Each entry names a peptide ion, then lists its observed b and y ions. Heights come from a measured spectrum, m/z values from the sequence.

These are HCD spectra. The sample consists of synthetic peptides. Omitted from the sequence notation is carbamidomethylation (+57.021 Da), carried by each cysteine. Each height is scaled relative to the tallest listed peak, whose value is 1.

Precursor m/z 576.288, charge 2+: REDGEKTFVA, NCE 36
189.123;0.240 "y2+"
286.151;0.060 "b2+"
358.172;0.060 "b6++"
401.178;0.470 "b3+"
408.696;0.480 "b7++"
458.199;0.130 "b4+"
482.230;0.380 "b8++"
531.764;0.070 "b9++"
565.334;0.020 "y5+"
587.242;0.790 "b5+"
715.337;1.000 "b6+"
816.385;0.220 "b7+"
963.453;0.200 "b8+"

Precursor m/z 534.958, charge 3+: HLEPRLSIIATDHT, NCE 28
120.066;0.075 "y1+"
251.150;0.425 "b2+"
257.124;0.200 "y2+"
317.177;0.050 "b5++"
372.151;0.025 "y3+"
380.193;0.250 "b3+"
417.235;0.025 "b7++"
473.199;0.025 "y4+"
473.777;0.075 "b8++"
530.319;0.175 "b9++"
544.236;0.075 "y5+"
565.838;0.125 "b10++"
612.341;0.675 "y11++"
616.362;0.075 "b11++"
657.320;0.050 "y6+"
673.875;1.000 "b12++"
676.862;0.400 "y12++"
733.404;0.400 "y13++"
742.404;0.025 "b13++"

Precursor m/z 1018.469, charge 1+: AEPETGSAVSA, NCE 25
427.182;0.020 "b4+"
491.246;0.030 "y6+"
528.230;0.060 "b5+"
585.251;0.080 "b6+"
592.294;0.110 "y7+"
672.284;0.170 "b7+"
743.321;0.510 "b8+"
818.389;1.000 "y9+"
842.389;0.990 "b9+"
929.421;0.240 "b10+"

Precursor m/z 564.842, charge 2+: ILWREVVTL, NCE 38
132.102;0.490 "y1+"
227.175;0.120 "b2+"
233.150;0.930 "y2+"
349.703;0.040 "b5++"
399.237;0.030 "b6++"
413.255;0.030 "b3+"
569.356;0.130 "b4+"
698.398;0.620 "b5+"
716.430;0.080 "y6+"
797.467;1.000 "b6+"
896.535;0.680 "b7+"
902.509;0.750 "y7+"
997.583;0.170 "b8+"
1015.594;0.260 "y8+"

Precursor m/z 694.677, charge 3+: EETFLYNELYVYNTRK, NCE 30
147.113;0.060 "y1+"
259.092;0.200 "b2+"
303.214;0.020 "y2+"
341.188;0.020 "y5++"
360.140;0.070 "b3+"
390.722;0.020 "y6++"
404.262;0.040 "y3+"
472.253;0.040 "y7++"
507.209;0.010 "b4+"
518.305;0.160 "y4+"
528.795;0.070 "y8++"
593.317;0.100 "y9++"
650.338;0.340 "y10++"
681.368;0.510 "y5+"
731.870;1.000 "y11++"
780.436;0.440 "y6+"
783.356;0.010 "b6+"
788.412;0.660 "y12++"
861.946;0.250 "y13++"
912.470;0.240 "y14++"
943.500;0.680 "y7+"
1026.442;0.020 "b8+"
1056.584;0.240 "y8+"
1185.626;0.140 "y9+"
1299.669;0.130 "y10+"
1462.733;0.050 "y11+"

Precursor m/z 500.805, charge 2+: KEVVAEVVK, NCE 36
147.113;1.000 "y1+"
246.181;0.696 "y2+"
258.145;0.239 "b2+"
345.250;0.304 "y3+"
357.213;0.261 "b3+"
456.282;0.196 "b4+"
474.292;0.130 "y4+"
527.319;0.152 "b5+"
545.329;0.304 "y5+"
644.398;0.283 "y6+"
656.361;0.565 "b6+"
743.466;0.348 "y7+"
755.430;0.370 "b7+"
854.498;0.109 "b8+"
872.509;0.261 "y8+"

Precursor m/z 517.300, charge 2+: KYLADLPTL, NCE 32
132.102;0.340 "y1+"
233.150;0.210 "y2+"
292.166;0.060 "b2+"
330.202;0.480 "y3+"
405.250;0.110 "b3+"
443.286;0.040 "y4+"
451.753;0.020 "b8++"
476.287;0.090 "b4+"
591.314;0.350 "b5+"
704.398;1.000 "b6+"
801.451;0.040 "b7+"
902.498;0.190 "b8+"

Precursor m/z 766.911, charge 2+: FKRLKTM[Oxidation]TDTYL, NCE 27
276.171;0.020 "b2+"
295.165;0.130 "y2+"
396.213;0.060 "y3+"
432.272;0.050 "b3+"
511.794;0.050 "b8++"
545.356;0.030 "b4+"
569.308;0.300 "b9++"
619.832;0.440 "b10++"
673.451;0.130 "b5+"
701.363;1.000 "b11++"
774.498;0.020 "b6+"
860.371;0.030 "y7+"
921.534;0.050 "b7+"
1137.609;0.100 "b9+"
1238.656;0.030 "b10+"
1257.651;0.020 "y10+"